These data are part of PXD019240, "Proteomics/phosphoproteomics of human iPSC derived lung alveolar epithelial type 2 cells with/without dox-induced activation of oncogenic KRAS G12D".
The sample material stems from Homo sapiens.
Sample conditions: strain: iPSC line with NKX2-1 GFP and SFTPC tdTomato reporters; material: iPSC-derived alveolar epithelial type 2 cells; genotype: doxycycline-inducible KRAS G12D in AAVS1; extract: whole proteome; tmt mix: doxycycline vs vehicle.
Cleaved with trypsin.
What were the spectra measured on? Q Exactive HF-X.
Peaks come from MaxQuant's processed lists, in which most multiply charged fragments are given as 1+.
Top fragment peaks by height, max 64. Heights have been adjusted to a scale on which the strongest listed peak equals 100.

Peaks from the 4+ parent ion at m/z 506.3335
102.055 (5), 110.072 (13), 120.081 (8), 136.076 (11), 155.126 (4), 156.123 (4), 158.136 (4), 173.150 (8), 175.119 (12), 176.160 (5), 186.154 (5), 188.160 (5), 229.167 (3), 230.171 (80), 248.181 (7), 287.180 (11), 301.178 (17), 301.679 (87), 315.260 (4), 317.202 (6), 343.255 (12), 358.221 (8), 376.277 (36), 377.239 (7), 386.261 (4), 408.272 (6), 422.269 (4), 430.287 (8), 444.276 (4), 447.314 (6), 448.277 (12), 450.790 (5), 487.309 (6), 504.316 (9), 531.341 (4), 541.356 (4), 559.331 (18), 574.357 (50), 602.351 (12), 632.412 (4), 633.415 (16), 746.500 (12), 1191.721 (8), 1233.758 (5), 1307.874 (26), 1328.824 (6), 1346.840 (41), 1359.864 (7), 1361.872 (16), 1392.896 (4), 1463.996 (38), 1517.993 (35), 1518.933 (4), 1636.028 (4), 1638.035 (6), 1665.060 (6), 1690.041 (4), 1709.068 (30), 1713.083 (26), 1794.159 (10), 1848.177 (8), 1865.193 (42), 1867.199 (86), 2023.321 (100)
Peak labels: [(376.277, "y1"), (1463.996, "y6"), (317.202, "b1"), (430.287, "b2"), (559.331, "b3"), (531.341, "a3"), (102.055, "E immonium"), (136.076, "Y immonium"), (230.171, "tag ion")]
First choice: (tmt)-SIEPYLK(tmt)K(tmt)K(tmt)
P(correct): 0.90
Mods: a TMT 6/10/11-plex tag on the N-terminus, a TMT 6/10/11-plex tag on K7, a TMT 6/10/11-plex tag on K8 and a TMT 6/10/11-plex tag on K9
Error: -0.6 ppm
Bonds covered: 4 of 8
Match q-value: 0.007
Source protein: Succinate dehydrogenase [ubiquinone] iron-sulfur subunit, mitochondrial (SDHB, P21912)
Residues: 152-160
Taxon: Homo sapiens
Precursor neutral mass: 2021.305 Da
Residues whose order the peaks leave open: P4-K8